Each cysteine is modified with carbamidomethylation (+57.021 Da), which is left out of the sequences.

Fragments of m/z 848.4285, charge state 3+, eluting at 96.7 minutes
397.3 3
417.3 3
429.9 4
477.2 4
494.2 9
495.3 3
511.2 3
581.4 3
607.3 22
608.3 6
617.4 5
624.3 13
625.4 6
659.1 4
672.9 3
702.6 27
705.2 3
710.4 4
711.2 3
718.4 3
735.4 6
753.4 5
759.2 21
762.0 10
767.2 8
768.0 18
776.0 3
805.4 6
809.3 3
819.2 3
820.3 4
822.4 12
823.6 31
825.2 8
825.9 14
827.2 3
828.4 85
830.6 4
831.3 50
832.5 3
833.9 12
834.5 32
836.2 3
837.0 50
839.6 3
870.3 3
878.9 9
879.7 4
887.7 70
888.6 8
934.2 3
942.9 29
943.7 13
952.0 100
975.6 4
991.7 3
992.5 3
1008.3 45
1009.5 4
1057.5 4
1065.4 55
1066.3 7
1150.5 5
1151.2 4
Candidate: ENK[Carbamyl]NLQQEISDLTEQIAEGGKR [0.70]; or [Carbamyl]-ENKNLQQEISDLTEQIAEGGKR [0.20]
Observed mass: 2542.264 Da
Matched peaks for the first candidate: 397.3 -> b(3)-H2O; 417.3 -> y(4); 494.2 -> y(9)++; 511.2 -> b(4)-H2O; 617.4 -> y(6); 624.3 -> b(5)-H2O; 625.4 -> b(5)-H2O iso1; 702.6 -> y(13)++; 759.2 -> y(14)++; 823.6 -> y(15)++; 834.5 -> b(14)-H2O++; 878.9 -> y(16)-NH3++ or y(16)-H2O++; 887.7 -> y(16)++; 942.9 -> y(17)-H2O++ or y(17)-NH3++; 1008.3 -> y(18)++; 1065.4 -> y(19)++

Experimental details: The specimen is from Mus musculus. Sample details: strain: C57BL/6J; material: soleus muscle; treatment: hypergravity. The digest was prepared with trypsin. The mass spectrometer was LTQ Orbitrap Elite. The fragment scans are low resolution (about ±0.5 m/z).